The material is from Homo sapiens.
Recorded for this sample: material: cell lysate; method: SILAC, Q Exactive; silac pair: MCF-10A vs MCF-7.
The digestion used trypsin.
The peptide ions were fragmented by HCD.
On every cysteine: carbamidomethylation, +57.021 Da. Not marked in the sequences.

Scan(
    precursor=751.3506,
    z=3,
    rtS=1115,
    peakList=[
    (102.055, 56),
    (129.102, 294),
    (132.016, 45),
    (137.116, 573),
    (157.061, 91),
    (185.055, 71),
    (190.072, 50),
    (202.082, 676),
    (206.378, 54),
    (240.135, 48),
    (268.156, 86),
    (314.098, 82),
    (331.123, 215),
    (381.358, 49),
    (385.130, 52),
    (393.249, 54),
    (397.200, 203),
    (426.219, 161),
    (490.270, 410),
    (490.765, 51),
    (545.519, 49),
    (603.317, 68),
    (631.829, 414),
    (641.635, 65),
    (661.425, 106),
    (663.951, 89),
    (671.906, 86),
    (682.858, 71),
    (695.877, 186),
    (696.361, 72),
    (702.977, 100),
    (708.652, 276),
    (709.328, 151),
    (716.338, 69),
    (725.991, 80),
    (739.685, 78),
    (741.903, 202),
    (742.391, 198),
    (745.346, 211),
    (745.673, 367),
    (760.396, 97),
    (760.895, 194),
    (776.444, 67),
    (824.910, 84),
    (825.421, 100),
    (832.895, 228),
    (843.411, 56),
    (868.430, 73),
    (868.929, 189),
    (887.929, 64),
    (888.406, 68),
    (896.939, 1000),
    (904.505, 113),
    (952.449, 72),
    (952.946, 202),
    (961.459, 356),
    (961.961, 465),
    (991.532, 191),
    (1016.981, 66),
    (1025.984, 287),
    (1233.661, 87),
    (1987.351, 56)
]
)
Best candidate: SNEEGSEEKGPEVREYREK (confidence 0.99)
Modified residues: none | Elemental formula: C92H146N28O38 | Intensity explained: 56% | Measured neutral mass: 2251.030 Da
What each peak is:
102.055 imm. E
129.102 y1-H2O
185.055 b2-NH3
202.082 b2
314.098 b3-NH3
331.123 b3
490.270 y7 2+
603.317 y9 2+
631.829 y10 2+
695.877 y11 2+
745.346 parent-H2O 3+
745.673 parent-NH3 3+
760.396 y12 2+
824.910 y13 2+
868.430 y14 2+
887.929 y15-H2O 2+
896.939 y15 2+
952.449 y16-H2O 2+
952.946 y16-NH3 2+
961.459 y16 2+
961.961 y16 2+ M+1
1016.981 y17-H2O 2+
1025.984 y17 2+